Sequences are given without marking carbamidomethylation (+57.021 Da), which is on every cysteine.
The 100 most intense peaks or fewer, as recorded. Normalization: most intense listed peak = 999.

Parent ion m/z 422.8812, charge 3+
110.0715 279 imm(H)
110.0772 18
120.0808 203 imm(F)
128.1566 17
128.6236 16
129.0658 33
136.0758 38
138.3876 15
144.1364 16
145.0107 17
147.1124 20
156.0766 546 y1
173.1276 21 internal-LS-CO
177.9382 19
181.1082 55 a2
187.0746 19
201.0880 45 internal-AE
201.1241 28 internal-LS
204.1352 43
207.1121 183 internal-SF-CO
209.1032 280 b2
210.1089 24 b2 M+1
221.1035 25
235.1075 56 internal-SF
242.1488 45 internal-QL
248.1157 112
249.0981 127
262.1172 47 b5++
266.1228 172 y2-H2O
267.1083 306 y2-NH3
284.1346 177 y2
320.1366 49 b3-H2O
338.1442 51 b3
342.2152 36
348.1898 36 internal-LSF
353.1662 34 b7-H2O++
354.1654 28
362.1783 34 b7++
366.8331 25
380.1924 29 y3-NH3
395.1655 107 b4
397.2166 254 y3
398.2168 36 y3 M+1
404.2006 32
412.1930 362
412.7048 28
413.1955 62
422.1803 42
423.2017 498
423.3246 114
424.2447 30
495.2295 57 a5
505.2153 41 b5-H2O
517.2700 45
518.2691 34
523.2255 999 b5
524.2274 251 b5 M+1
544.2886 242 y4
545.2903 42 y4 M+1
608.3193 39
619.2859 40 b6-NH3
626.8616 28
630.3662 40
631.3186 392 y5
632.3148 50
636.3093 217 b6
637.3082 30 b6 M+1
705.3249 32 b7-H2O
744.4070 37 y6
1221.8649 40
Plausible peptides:
1. HAEGQLSFIQH (99%)
Modified residues: none | Monoisotopic mass: 1265.6153 Da | Error: +5.1 ppm | Explained intensity: 73% | Source protein: CCR4-NOT transcription complex subunit 1 (CNOT1, A5YKK6) | Observed mass: 1265.622 Da

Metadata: Sample: Homo sapiens. Spectra were acquired by HCD fragmentation.